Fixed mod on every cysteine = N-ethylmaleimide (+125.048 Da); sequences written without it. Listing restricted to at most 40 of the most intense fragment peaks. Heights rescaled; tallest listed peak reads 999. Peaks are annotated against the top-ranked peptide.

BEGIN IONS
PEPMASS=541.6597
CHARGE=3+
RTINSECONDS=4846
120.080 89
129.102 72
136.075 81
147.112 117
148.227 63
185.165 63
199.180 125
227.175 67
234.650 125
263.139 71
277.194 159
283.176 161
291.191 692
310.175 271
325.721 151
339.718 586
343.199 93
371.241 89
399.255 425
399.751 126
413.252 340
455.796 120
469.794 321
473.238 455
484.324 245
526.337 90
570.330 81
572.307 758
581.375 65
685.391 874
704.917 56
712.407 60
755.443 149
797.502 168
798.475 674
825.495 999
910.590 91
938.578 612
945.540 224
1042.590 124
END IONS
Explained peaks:
120.080	F immonium
129.102	y1-H2O
136.075	Y immonium
147.112	y1
199.180	int LI-CO
227.175	int LI
263.139	int VY
291.191	b5++
310.175	y2
339.718	b6++
343.199	y5++
371.241	b3
413.252	b7++
469.794	b8++
473.238	y3
484.324	b4
526.337	b9++
570.330	y9++
572.307	y4
581.375	b5
685.391	y5
704.917	y11++
755.443	y12++
797.502	a7
798.475	y6
825.495	b7
910.590	a8
938.578	b8
945.540	y7
1042.590	y8
Proposed sequence: ITRLPPFLIVYYK, 0.99
Formula: C82H127N17O17; Monoisotopic mass: 1621.9596 Da; Precursor error: -1.4 ppm; Bond coverage: 12 of 12; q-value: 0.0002

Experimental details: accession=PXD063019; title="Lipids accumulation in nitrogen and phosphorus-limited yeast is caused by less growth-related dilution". The study's record names Yarrowia lipolytica and Rhodotorula toruloides. Sample conditions: strain: IFO0880; material: cells; method: label-free data-dependent acquisition, Orbitrap Fusion Lumos. Proteolysis: trypsin. The experiment used HCD for fragmentation.